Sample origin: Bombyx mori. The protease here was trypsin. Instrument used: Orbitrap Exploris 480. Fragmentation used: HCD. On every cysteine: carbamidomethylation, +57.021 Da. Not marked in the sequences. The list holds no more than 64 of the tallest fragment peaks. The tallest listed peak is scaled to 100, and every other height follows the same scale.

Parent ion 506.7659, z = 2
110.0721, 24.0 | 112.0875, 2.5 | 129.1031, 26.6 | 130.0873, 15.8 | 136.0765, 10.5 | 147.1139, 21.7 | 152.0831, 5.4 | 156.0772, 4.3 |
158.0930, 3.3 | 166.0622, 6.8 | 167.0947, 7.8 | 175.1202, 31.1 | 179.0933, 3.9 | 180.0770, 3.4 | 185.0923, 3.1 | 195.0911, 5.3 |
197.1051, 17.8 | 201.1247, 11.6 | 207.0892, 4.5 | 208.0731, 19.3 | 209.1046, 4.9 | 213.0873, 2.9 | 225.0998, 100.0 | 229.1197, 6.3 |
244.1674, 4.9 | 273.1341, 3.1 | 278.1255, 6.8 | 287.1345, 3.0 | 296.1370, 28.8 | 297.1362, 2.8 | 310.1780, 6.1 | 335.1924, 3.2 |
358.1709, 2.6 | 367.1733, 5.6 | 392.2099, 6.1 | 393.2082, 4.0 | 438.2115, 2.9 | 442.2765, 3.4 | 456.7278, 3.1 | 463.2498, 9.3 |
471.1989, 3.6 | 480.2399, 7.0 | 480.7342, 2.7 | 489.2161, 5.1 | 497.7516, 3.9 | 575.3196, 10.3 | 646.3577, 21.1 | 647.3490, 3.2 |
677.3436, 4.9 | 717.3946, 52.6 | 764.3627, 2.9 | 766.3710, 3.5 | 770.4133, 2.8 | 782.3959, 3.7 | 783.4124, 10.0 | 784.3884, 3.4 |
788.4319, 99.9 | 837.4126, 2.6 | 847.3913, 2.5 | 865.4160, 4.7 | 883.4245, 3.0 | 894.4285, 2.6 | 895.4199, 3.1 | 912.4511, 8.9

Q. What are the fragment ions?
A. [(175.1202, "y1"), (575.3196, "y5"), (646.3577, "y6"), (717.3946, "y7"), (788.4319, "y8"), (463.2498, "y9²⁺"), (225.0998, "b2"), (296.1370, "b3"), (367.1733, "b4"), (438.2115, "b5"), (158.0930, "y1-NH3"), (287.1345, "y2-NH3"), (358.1709, "y3-NH3"), (207.0892, "b2-H2O"), (278.1255, "b3-H2O"), (197.1051, "a2"), (201.1247, "internal-SL"), (209.1046, "internal-HA"), (110.0721, "imm. H"), (112.0875, "imm. R-NH3")]

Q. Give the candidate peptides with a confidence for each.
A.
1) SHAAASLAER (high, 99%)

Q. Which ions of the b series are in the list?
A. b2, b3, b4 and b5.

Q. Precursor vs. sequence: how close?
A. Theoretical m/z = 506.7622, thus error = +7.4 ppm.

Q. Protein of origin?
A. Actin-like protein 6A (101741323, A0A8R1WRV6), residues 379 to 388.

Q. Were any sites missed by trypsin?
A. No site was missed.